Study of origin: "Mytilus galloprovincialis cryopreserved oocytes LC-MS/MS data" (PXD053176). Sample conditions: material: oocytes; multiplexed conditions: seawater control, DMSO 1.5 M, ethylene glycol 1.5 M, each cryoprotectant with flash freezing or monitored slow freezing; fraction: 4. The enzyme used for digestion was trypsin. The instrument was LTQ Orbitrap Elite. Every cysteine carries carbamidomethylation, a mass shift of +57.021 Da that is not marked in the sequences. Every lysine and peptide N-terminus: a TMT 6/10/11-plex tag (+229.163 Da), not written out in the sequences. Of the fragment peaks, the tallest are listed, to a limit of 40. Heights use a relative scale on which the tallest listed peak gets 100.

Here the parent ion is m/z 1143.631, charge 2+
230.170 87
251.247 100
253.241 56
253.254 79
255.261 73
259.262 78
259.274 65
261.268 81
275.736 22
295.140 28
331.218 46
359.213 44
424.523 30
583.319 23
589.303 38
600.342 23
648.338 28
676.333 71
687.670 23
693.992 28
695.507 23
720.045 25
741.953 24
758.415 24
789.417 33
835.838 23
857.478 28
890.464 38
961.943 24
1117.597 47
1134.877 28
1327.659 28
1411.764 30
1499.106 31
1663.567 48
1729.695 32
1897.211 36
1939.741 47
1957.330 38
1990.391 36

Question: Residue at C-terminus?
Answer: Arginine, symbol R.

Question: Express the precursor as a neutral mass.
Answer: The neutral mass is 2285.247 Da, from (m/z − 1.00728) × 2.

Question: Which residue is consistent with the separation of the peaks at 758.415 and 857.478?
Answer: Subtraction gives 99.063, which matches the residue mass of valine (V) (99.068).

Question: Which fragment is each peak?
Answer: 600.342 = y5, 758.415 = y7, 857.478 = y8, 359.213 = b1, 589.303 = b3, 676.333 = b4, 789.417 = b5, 890.464 = b6, 1117.597 = b8, 583.319 = y5-NH3, 1411.764 = b11-H2O, 331.218 = a1, 648.338 = a4, 230.170 = intact tag

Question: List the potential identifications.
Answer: ETESITLNVNVVGTPSQIR
Certainty: 99%

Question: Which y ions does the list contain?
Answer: y5, y7 and y8.